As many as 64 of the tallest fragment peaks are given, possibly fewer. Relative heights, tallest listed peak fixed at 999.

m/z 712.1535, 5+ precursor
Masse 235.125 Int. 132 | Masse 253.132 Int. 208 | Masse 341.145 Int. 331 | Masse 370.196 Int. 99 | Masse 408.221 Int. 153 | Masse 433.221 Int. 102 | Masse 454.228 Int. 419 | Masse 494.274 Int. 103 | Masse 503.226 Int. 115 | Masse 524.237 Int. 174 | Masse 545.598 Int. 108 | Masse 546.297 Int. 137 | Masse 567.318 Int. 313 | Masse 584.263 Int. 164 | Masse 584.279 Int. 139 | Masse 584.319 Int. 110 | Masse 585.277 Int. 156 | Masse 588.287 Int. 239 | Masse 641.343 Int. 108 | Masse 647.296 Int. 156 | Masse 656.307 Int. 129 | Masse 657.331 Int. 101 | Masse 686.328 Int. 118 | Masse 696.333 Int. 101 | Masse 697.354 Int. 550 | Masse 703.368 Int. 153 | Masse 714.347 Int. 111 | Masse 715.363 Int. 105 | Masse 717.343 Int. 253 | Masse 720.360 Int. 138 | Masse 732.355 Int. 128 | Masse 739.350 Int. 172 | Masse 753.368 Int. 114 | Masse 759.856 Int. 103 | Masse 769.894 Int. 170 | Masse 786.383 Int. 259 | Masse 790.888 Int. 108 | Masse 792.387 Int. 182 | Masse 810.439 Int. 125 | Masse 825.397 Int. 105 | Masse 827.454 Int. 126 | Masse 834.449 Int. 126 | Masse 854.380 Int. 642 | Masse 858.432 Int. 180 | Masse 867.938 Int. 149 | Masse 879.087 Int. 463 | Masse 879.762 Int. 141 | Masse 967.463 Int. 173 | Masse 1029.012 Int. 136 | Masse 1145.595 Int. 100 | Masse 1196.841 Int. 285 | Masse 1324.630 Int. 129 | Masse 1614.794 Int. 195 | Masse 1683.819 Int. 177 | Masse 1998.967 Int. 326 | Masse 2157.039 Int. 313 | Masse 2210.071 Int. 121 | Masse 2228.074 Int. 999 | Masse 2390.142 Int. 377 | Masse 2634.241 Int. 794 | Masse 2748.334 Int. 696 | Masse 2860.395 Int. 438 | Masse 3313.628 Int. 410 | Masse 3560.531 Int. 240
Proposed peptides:
* (+57.02)-VSPNELILGWYATGHDITEHSVLIHEYYSR (30%)
* VSPNE(+57.02)LILGWYATGHDITEHSVLIHEYYSR (5%)
Localization is not certain.
Assignments (top candidate): 854.380 -> y6, 967.463 -> y7 +I, 1998.967 -> y16, 2157.039 -> y18 +TG, 2228.074 -> y19 +A, 2634.241 -> y22 +GWY, 2860.395 -> y24 +IL, 3313.628 -> y28, 584.263 -> b5, 697.354 -> b6 +L, 810.439 -> b7 +I, 2210.071 -> y19-H2O, 341.145 -> internal-PNE, 454.228 -> internal-PNEL, 567.318 -> internal-PNELI

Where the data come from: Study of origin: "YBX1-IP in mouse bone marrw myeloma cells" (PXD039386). The sample is from Mus musculus. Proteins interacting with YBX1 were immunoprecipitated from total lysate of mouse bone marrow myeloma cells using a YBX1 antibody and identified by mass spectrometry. Experimental condition: material: bone marrow myeloma cells; treatment: immunoprecipitation with anti-YBX1 antibody; extract: YBX1 immunoprecipitate, in-gel trypsin digest. The digesting enzyme was trypsin. Measured on Q Exactive HF (CID).